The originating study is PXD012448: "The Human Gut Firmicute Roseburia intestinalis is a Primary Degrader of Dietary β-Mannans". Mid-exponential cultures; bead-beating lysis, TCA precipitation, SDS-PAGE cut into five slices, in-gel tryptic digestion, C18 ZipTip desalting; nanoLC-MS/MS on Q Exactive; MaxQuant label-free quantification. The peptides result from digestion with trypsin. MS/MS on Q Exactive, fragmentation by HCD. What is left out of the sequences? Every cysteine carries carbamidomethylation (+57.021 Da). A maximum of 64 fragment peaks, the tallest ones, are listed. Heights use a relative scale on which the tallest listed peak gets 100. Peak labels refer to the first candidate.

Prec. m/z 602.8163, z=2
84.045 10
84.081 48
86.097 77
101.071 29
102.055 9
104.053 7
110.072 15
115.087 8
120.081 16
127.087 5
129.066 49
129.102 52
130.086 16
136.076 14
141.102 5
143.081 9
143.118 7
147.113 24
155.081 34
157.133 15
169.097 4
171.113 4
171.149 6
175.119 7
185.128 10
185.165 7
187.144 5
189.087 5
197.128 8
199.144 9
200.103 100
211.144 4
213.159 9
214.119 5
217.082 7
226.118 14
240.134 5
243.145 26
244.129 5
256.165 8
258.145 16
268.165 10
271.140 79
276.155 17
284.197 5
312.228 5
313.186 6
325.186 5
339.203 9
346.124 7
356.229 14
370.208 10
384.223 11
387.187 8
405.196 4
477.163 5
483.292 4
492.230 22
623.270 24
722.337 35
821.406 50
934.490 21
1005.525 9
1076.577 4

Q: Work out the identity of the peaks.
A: 200.10 (b3), 271.14 (b4), 86.10 (Imm-L/I), 129.10 (y1-H2O), 821.41 (y7), 129.07 (b2), 84.08 (Imm-K-NH3), 722.34 (y6), 101.07 (a2), 243.15 (a4), 147.11 (y1), 623.27 (y5), 492.23 (y4), 934.49 (y8), 276.16 (y2), 258.15 (y2-H2O), 130.09 (y1-NH3), 157.13 (internal AI-CO), 356.23 (a5), 384.22 (b5), 185.13 (internal AI), 84.05 (Imm-E-H2O), 213.16 (internal IV), 102.06 (Imm-E), 1005.53 (y9), 199.14 (internal VV), 143.08 (internal AA), 256.17 (internal AAI), 115.09 (internal AA-CO), 387.19 (y3-H2O), 217.08 (internal SE), 185.17 (internal IV-CO), 346.12 (internal SEE), 104.05 (Imm-M), 171.15 (internal VV-CO), 312.23 (internal IVV), 284.20 (internal AIV), 189.09 (internal SE-CO), 214.12 (internal AAA), 477.16 (internal MSEE), 405.20 (y3), 483.29 (b6)

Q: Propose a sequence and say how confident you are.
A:
1. GAAAIVVMSEEK	99%

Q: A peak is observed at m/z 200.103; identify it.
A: The identity of the m/z 200.103 peak is b3: the first 3 residues (GAA), charge 1+.